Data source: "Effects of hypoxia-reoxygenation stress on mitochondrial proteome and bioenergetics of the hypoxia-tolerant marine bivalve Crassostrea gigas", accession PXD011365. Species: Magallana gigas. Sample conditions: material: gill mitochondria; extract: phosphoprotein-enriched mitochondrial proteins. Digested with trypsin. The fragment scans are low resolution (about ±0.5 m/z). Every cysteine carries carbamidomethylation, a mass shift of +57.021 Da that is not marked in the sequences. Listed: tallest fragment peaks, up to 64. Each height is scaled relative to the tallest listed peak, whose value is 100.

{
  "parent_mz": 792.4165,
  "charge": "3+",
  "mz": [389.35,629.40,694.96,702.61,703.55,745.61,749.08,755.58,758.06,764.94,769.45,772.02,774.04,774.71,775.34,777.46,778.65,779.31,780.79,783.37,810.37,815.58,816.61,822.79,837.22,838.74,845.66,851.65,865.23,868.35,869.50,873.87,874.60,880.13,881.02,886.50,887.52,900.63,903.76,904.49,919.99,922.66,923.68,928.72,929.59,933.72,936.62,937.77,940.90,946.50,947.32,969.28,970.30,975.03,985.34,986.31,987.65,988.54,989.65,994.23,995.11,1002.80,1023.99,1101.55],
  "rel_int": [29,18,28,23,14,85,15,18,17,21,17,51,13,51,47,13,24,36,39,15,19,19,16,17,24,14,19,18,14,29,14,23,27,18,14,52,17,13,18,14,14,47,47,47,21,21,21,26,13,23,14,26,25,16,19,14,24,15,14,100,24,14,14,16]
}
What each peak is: 389.35 [y3+ +NQK] | 702.61 [y6+ +SLI] | 815.58 [y7+ +I] | 694.96 [y12++] | 745.61 [y13++ +T] | 845.66 [y15++ +TV] | 923.68 [y17++ +VG] | 629.40 [b6+] | 886.50 [b9+ +GTV] | 987.65 [b10+ +T] | 780.79 [b15++] | 937.77 [b18++ +ISL] | 994.23 [b19++ +I] | 769.45 [b8-H2O+] | 772.02 [b15-H2O++] | 928.72 [b18-H2O++] | 703.55 [y6+ isotope] | 887.52 [b9+ isotope] | 988.54 [b10+ isotope]
Sequence: AEVTEVGTVTPVDDFISLINQK
Conf.: fairly high
Modifications: none | Chemical formula: C105H171N25O37 | Monoisotopic mass: 2374.2268 Da | Mass error: +0.4 ppm | Backbone bonds with an ion: 9 of 21 | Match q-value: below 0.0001 | Measured neutral mass: 2374.228 Da